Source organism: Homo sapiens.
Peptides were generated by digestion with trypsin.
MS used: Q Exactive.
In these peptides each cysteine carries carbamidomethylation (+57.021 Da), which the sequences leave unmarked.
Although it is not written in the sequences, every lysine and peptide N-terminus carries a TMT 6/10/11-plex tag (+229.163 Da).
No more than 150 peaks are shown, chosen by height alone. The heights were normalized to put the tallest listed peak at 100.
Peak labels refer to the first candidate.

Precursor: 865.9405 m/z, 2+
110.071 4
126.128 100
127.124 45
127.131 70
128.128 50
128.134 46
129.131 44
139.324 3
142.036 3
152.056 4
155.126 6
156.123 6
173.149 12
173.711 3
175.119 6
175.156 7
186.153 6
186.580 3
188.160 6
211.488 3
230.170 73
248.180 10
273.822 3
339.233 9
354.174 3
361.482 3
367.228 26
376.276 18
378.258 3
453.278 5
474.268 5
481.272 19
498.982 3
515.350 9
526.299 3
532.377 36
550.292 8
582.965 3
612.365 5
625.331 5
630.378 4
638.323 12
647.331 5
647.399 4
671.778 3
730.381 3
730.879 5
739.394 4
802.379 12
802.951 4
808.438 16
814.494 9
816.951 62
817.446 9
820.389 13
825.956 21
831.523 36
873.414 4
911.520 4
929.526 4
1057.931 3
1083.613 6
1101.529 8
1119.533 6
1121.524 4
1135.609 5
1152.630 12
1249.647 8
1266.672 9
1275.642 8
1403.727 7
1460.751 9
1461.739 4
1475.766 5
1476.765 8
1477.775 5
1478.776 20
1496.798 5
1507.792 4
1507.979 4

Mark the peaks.
376.276  y1 +K
532.377  y2 +R
647.399  y3 +D
831.523  y5 +AL
1083.613  y7 +HD
367.228  b1 +H
481.272  b2 +N
515.350  y2-17
630.378  y3-17
814.494  y5-17
929.526  y6-17
1152.630  y8-98
1266.672  y9-98
550.292  b3-98
802.379  b5-98
873.414  b6-98
1101.529  b8-98
339.233  a1
453.278  a2
816.951  precursor-98^2
110.071  immonium H
230.170  tag ion
126.128  tag reporter
127.124  tag reporter
127.131  tag reporter
128.128  tag reporter
128.134  tag reporter
129.131  tag reporter
817.446  precursor-98^2 M+1

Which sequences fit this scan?
1. HNS(+79.97)HDALDRK	high

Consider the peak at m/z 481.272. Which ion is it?
Ion: b2. m/z: 481.272. Corresponds to the first 2 residues (HN), charge 1+.

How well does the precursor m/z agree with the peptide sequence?
We calculate m/z 865.9406, so the error is -0.1 ppm.